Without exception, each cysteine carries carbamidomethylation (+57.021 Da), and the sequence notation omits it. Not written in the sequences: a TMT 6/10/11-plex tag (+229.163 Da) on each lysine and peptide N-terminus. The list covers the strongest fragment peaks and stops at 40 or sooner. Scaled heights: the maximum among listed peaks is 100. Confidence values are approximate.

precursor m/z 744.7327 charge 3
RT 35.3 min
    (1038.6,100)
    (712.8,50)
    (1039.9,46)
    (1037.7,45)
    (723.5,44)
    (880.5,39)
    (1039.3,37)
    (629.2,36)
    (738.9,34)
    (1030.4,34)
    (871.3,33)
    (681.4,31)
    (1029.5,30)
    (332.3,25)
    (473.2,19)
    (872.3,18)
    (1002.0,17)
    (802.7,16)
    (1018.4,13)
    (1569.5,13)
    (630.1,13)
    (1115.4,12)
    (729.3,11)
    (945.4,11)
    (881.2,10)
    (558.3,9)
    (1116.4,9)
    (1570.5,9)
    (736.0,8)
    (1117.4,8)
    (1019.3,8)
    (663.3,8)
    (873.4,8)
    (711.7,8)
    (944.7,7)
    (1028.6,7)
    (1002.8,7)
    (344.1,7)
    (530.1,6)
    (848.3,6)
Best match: NEGVIEFVSYSDMKR, 99%
Molecular formula: C93[13C]8H160N22[15N]2O30S; Monoisotopic mass: 2231.1662 Da; Error: +4.5 ppm; Share of listed intensity explained: 48%; Backbone bonds with an ion: 9 of 14; Precursor neutral mass: 2231.176 Da; Residues whose order the peaks leave open: I5-E6, S9-D12, M13-K14
Fragment assignments: y3++ 332.3 | b1 344.1 | b2 473.2 | b3 530.1 | y7++ 558.3 | b4 629.2 | b4 M+1 630.1 | y3 663.3 | y9++ 681.4 | precursor-H2O+++ 738.9 | y11++ 802.7 | y5-NH3 848.3 | b6 871.3 | b6 M+1 872.3 | y13++ 880.5 | y14++ 945.4 | b7 1018.4 | b7 M+1 1019.3 | b14++ 1029.5 | y7 1115.4 | y7 M+1 1116.4 | b12 1569.5 | b12 M+1 1570.5

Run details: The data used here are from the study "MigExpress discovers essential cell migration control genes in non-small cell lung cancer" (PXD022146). The sample under study is from Homo sapiens. Proteomes of 54 non-small cell lung cancer cell lines, classed by measured migration speed, were profiled to find genes whose expression differs between fast- and slow-migrating cells. Cell lines were multiplexed with TMT10plex together with a pooled reference, and each plex was fractionated before LC-MS. The sample: material: cultured cells (cell lysate); medium: RPMI with 10% FBS. Enzyme used for proteolysis: trypsin. Measured on Orbitrap Fusion Lumos (CID). MS2 resolution: low (0.5 m/z tolerance).